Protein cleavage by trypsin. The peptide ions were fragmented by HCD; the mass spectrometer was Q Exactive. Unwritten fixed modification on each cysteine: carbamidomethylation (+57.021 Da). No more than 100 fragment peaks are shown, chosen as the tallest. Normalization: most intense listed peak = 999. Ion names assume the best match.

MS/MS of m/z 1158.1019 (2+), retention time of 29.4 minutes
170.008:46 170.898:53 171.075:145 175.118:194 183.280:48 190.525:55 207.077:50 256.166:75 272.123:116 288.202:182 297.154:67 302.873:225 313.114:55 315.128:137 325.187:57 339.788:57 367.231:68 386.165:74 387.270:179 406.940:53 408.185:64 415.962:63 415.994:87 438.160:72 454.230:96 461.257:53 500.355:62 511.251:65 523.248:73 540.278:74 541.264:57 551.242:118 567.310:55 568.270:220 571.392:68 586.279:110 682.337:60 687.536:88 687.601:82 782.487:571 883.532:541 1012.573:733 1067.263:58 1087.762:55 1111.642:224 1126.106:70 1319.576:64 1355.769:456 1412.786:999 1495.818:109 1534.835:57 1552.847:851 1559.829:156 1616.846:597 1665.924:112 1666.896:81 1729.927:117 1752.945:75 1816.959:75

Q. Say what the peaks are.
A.
175.118 y1+
256.166 b3+
272.123 int AAE
288.202 y2+
315.128 int AEN
386.165 int AAEN
387.270 y3+
500.355 y4+
568.270 b6-H2O+
571.392 y5+
586.279 b6+
682.337 b7-NH3+
782.487 y7+
883.532 y8+
1012.573 y9+
1111.642 y10+
1126.106 p-CH4SO++
1355.769 y12+
1412.786 y13+
1495.818 y14-CH4SO+
1552.847 y15-CH4SO+
1559.829 y14+
1616.846 y15+
1665.924 y16-CH4SO+
1729.927 y16+
1816.959 y17+

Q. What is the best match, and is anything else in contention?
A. IAAENSIGM(ox)GPFVETPNALVIR (0.99)

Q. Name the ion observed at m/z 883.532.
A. m/z 883.532 is assigned as y8+, that is, the last 8 residues (TPNALVIR), charge 1+.

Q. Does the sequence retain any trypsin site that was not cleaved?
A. Zero missed sites.